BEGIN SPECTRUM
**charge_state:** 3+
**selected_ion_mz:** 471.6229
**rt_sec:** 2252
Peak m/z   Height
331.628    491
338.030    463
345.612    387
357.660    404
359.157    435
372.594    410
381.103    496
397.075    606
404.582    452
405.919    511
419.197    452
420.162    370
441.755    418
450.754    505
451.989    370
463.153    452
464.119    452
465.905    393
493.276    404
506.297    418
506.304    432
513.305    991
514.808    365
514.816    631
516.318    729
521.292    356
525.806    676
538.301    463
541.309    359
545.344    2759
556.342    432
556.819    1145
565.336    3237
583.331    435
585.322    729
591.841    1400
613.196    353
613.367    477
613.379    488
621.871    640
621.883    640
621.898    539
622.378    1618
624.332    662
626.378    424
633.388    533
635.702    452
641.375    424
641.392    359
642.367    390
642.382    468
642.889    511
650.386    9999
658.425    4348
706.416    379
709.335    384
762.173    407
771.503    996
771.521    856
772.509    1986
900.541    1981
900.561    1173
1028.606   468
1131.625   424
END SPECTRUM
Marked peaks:
- 545.344: y4+
- 658.425: y5+
- 771.503: y6+
- 900.561: y7+
- 1028.606: y8+
- 514.808: y8++
- 565.336: y9++
- 621.871: y10++
- 650.386: y11++
- 513.305: b5+
- 641.392: y5-NH3+
- 506.297: y8-NH3++
- 556.819: y9-NH3++
- 613.367: y10-NH3++
- 641.375: y11-H2O++
- 624.332: b6-H2O+
- 359.157: TQE internal
Best match: LGLTQELIERLK
Chance of being right: 0.99
Formula: C63H113N17O19 | Cleavages seen: 8 of 11 | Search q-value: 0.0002 | Protein match: Kelch domain-containing protein 10 (Klhdc10, Q6PAR0) | Protein positions: 428-439 | Species: Mus musculus | Neutral mass: 1411.847 Da

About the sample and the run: The biological material was derived from Mus musculus. Recorded for this sample: material: liver; extract: endogenous peptide extract. Was there a digestion step? No, the peptides were measured without protease treatment. The instrument in this experiment was timsTOF HT.